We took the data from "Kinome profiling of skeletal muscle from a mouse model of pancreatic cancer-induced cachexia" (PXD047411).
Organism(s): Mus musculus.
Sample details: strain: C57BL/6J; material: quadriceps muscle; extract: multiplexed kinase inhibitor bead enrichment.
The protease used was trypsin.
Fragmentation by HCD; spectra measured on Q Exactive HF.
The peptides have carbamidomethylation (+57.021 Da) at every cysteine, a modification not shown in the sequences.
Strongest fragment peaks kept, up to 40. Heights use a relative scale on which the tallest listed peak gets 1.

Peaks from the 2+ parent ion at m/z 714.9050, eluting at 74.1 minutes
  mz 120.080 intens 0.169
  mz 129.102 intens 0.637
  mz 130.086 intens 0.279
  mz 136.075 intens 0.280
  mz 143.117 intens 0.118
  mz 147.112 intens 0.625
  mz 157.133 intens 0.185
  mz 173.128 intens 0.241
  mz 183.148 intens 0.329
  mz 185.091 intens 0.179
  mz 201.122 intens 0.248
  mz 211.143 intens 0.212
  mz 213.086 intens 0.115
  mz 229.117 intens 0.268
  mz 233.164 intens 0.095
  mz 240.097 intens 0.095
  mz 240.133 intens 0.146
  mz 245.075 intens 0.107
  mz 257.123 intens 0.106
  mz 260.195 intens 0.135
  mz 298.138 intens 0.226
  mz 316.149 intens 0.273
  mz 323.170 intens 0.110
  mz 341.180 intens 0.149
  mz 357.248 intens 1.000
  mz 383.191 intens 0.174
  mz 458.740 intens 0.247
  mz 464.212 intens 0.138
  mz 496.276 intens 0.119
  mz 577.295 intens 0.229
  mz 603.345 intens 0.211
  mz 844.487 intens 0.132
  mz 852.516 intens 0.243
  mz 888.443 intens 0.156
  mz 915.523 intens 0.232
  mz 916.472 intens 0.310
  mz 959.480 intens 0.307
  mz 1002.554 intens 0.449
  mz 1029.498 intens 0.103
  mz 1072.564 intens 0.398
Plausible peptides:
* KGYDLPVDAIPIK | 0.99
Formula: C67H109N15O19
Monoisotopic mass: 1427.8024 Da
Matched intensity: 48%
Backbone bonds with an ion: 7 of 12
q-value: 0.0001
Protein match: Nebulin (Neb, A0A571BF58)
Protein positions: 2520-2532
Species: Mus musculus
Order not fixed by the main ion series: K1-D4, P6-D8
Fragment assignments:
* 147.112 = y1
* 260.195 = y2
* 357.248 = y3
* 852.516 = y8
* 464.212 = b4
* 577.295 = b5
* 888.443 = b8
* 959.480 = b9
* 1072.564 = b10
* 129.102 = y1-H2O
* 130.086 = y1-NH3
* 383.191 = internal PVDA
* 496.276 = internal PVDAI
* 136.075 = imm. Y
Another precursor seems to contribute: IDSLSAQLSQLQK (2+, m/z 715.89): b2 229.117, b3 316.149, y5 603.345, y7 844.487, y8 915.523, y9 1002.554